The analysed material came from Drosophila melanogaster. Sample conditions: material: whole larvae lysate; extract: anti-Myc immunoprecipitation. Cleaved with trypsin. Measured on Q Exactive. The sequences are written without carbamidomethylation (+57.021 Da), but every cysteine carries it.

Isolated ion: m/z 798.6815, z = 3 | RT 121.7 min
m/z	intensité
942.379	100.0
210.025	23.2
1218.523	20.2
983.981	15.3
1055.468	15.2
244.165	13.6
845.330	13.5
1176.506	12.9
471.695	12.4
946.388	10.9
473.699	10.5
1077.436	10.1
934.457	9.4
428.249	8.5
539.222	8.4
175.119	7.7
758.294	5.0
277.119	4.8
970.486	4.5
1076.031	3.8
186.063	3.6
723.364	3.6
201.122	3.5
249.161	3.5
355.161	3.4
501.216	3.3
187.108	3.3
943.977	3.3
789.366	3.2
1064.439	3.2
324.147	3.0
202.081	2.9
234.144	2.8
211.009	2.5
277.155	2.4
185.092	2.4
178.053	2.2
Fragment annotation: 175.119 is y1 +R; 758.294 is y5; 845.330 is y6 +S; 942.379 is y7 +P; 471.695 is y7++; 1055.468 is y8 +L; 1218.523 is y9 +Y; 946.388 is b8; 473.699 is b8++; 1077.436 is b9 +M; 539.222 is b9++; 1176.506 is b10 +V; 185.092 is int. PS; 249.161 is int. YL-CO; 277.155 is int. YL
Best match: CEKINGEDMVYLPSYEMCR, 90%
Elemental formula: C100H156N26O34S4
Calculated mass: 2393.0160 Da
Precursor mass error: +2.8 ppm
Intensity explained: 65%